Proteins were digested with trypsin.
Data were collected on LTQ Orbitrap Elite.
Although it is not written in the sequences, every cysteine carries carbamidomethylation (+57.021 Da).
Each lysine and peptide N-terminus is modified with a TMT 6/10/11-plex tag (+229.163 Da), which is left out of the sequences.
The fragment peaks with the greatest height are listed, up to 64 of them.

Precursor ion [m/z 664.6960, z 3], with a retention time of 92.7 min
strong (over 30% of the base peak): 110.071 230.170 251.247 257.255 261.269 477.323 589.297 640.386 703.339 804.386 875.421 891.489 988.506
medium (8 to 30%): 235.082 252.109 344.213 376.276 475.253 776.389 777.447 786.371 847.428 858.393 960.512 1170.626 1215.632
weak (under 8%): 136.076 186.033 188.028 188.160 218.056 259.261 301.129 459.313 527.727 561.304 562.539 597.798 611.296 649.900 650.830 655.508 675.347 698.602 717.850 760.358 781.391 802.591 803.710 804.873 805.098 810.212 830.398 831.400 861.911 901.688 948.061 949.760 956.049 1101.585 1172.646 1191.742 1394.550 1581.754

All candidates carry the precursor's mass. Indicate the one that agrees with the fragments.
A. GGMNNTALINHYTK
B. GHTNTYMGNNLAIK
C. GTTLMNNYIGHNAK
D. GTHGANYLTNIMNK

A, GGMNNTALINHYTK.

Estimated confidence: confident, 99%
Annotation: 110.071 immonium H | 136.076 immonium Y | 230.170 cleaved tag | 252.109 internal NH | 301.129 internal HY | 344.213 b2 | 376.276 y1 | 459.313 y2-H2O | 475.253 b3 | 477.323 y2 | 561.304 a4 | 589.297 b4 | 640.386 y3 | 675.347 a5 | 703.339 b5 | 776.389 a6 | 777.447 y4 | 786.371 b6-H2O | 804.386 b6 | 847.428 a7 | 858.393 b7-NH3 | 875.421 b7 | 891.489 y5 | 960.512 a8 | 988.506 b8 | 1101.585 b9 | 1215.632 b10